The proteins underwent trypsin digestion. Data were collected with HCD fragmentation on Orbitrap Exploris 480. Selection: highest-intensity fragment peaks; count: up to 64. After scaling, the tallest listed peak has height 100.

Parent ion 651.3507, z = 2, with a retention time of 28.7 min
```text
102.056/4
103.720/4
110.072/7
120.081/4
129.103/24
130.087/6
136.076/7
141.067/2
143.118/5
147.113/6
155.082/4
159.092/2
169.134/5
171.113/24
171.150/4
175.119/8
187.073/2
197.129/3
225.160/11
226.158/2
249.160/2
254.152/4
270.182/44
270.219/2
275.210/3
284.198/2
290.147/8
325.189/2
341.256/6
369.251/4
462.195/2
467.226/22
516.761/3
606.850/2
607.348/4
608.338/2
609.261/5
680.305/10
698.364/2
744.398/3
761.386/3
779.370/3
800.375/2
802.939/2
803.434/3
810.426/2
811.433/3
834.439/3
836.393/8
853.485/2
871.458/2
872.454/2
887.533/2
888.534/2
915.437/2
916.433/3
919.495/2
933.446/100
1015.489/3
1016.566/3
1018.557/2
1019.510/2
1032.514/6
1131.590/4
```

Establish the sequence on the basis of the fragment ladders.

With a charge of 2+, the precursor at m/z 651.3507 amounts to 1300.687 Da as a neutral molecule.

y ions in order from the C-terminus, measured from water plus a proton (19.018):
y1 175.119: +156.101 = R
y2 290.147: +115.028 = D
y4 462.195: +172.048 = tentatively D + G, order unknown
y5 609.261: +147.066 = F
y6 680.305: +71.044 = A
y7 779.370: +99.065 = V
y8 836.393: +57.023 = G
y9 933.446: +97.053 = P
y10 1032.514: +99.068 = V
y11 1131.590: +99.076 = V
What is left from the last y ion to MH+: 170.10 = tentatively A + V, or G + L/I, order unknown

From a start of one proton (1.007), the b ions read from the N-terminal end:
b2 171.113: +170.106 = tentatively A + V, or G + L/I, order unknown
b3 270.182: +99.069 = V
b4 369.251: +99.069 = V

These steps get as far as [170.106]VVPGVAF[172.048]DR, leaving the gaps open.

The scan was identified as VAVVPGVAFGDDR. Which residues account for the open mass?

VA accounts for the 170.106 gap (calc. 170.106).
GD accounts for the 172.048 gap (calc. 172.048).
Its calculated mass is 1300.678 Da, and the precursor gives 1300.687.

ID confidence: firm
What each peak is:
120.081  imm(F)
143.118  a2
155.082  internal PG
169.134  internal VP-CO
171.113  b2
175.119  y1
197.129  internal VP
254.152  internal VPG
270.182  b3
290.147  y2
325.189  internal PGVA
341.256  a4
369.251  b4
462.195  y4
467.226  y9(2+)
516.761  y10(2+)
609.261  y5
680.305  y6
779.370  y7
836.393  y8
915.437  y9-H2O
933.446  y9
1015.489  y10-NH3
1032.514  y10
1131.590  y11